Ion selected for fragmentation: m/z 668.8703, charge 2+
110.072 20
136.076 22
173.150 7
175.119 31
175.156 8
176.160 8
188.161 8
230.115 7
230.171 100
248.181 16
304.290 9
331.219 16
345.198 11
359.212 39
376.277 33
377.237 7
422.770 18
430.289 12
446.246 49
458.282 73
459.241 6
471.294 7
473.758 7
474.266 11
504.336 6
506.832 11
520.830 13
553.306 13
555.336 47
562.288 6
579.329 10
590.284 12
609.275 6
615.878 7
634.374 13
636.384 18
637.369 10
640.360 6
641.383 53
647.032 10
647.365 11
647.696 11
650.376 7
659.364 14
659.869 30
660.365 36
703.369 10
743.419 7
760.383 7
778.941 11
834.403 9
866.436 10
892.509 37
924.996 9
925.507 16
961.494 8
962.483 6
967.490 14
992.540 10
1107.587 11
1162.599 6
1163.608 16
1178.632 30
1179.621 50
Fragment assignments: y1 (376.28) | y4 (634.37) | y7 (992.54) | b1 (345.20) | b2 (459.24) | b3 (590.28) | b4 (703.37) | b5 (760.38) | a3 (562.29) | prec-H2O++ (659.87) | cleaved tag (230.17) | prec-H2O++ M+1 (660.37)
Interpretation: (tmt)-DNMLGSNK(tmt), probability 0.99
Modified residues: a TMT 6/10/11-plex tag on the N-terminus and a TMT 6/10/11-plex tag on K8
Theoretical neutral mass: 1335.7222 Da
Share of listed intensity explained: 24%
Cleavages seen: 6 of 7
Source protein: RCG23322, isoform CRA_a (Ppp4r3b, A6JQA6)
Neutral mass: 1335.726 Da
Order not shown by the fragments: S6-N7

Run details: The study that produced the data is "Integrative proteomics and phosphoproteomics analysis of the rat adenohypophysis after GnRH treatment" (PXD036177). Material from Rattus norvegicus was analysed. The sample: material: adenohypophysis; multiplexed conditions: negative control and GnRH (gonadorelin) treated. The protease here was trypsin. Fragment spectra were generated by HCD and measured on Q Exactive HF.